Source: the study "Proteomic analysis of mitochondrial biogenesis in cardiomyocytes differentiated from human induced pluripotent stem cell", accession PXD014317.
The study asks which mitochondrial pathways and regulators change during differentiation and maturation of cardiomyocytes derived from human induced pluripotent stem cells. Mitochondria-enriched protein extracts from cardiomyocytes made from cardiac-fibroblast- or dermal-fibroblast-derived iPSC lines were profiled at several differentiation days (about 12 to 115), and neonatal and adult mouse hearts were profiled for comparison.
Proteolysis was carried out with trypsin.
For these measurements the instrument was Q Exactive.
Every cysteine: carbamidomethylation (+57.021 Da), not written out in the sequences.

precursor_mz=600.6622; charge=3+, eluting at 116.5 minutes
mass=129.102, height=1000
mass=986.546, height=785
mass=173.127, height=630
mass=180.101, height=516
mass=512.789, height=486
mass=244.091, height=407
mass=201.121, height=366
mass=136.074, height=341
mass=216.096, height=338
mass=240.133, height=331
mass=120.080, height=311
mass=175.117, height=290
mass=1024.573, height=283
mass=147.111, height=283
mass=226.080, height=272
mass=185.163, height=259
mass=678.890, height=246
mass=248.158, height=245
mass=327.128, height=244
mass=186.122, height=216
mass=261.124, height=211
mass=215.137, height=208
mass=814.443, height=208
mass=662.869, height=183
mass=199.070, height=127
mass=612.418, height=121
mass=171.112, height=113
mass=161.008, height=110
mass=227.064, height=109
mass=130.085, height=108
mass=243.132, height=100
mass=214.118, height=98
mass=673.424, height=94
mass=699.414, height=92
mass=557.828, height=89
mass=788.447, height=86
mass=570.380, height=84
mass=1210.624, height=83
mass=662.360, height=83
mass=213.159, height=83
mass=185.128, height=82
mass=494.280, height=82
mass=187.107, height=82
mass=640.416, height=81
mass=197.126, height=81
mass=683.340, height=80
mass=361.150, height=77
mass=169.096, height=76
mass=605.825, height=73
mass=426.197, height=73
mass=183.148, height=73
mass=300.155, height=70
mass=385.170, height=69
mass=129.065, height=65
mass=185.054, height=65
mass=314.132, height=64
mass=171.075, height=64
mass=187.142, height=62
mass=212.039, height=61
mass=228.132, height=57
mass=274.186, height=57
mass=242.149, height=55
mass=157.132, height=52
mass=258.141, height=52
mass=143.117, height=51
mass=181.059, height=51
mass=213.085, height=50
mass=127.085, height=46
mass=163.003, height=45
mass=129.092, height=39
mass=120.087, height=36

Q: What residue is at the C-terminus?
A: Lysine [K].

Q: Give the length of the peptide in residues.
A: 16 amino acid residues.

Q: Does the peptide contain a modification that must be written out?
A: No, none.

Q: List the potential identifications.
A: NETVIEKPTDALQITK
Assignment confidence: firm, 99%

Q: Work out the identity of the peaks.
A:
- y1, 147.111
- y2, 248.158
- y6, 673.424
- y7, 788.447
- y9, 986.546
- y10^2, 557.828
- y12^2, 678.890
- b2, 244.091
- b7, 814.443
- y1-H2O, 129.102
- y1-NH3, 130.085
- b2-H2O, 226.080
- b2-NH3, 227.064
- b3-H2O, 327.128
- b4-H2O, 426.197
- a2, 216.096
- int(DAL), 300.155
- int(PTD), 314.132
- int(PTDA), 385.170

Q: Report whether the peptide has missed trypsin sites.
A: No, none.

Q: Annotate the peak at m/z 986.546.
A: What appears at m/z 986.546 is y9, namely the last 9 residues (PTDALQITK), charge 1+.